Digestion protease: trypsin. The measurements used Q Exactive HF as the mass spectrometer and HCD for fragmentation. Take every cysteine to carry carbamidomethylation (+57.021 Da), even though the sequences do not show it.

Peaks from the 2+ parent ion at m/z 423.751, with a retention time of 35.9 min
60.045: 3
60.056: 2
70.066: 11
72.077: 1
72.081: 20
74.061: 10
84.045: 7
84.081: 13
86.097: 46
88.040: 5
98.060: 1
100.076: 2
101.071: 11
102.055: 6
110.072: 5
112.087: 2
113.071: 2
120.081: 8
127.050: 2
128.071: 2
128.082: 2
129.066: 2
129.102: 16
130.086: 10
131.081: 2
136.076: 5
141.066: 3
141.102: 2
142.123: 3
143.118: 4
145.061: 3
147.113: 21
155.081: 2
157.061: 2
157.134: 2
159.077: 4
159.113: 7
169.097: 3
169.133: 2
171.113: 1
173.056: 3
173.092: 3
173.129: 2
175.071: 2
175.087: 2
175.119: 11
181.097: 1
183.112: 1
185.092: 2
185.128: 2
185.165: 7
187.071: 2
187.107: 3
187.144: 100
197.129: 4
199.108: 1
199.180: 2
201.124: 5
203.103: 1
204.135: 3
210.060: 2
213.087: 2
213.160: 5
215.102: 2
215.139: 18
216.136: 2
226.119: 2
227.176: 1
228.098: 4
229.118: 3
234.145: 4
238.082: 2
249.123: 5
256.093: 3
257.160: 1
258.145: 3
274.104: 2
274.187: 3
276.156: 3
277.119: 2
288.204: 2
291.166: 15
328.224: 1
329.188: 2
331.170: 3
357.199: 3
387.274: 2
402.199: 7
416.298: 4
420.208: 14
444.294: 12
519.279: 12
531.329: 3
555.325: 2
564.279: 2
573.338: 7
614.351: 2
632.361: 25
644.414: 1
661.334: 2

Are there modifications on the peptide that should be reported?
Nope.

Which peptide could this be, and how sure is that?
TIIVEGSK, probability 99%

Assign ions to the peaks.
a2	187.144
imm L/I	86.097
y6	632.361
y1	147.113
imm V	72.081
b2	215.139
y1-H2O	129.102
y3	291.166
y4	420.208
imm K-NH3	84.081
y5	519.279
y1-NH3	130.086
a1	74.061
y4-H2O	402.199
imm E-H2O	84.045
int(IV-CO)	185.165
imm E	102.055
int(IV)	213.160
int(VE-CO)	201.124
int(EG-CO)	159.077
y2	234.145
b2-H2O	197.129
int(EGS-H2O)	256.093
int(GS)	145.061
int(VE)	229.118
imm S	60.045
int(EG)	187.071
y2-H2O	216.136
int(EGS)	274.104
int(GS-H2O)	127.050
y6-H2O	614.351
int(II-CO)	199.180
b3	328.224
int(II)	227.176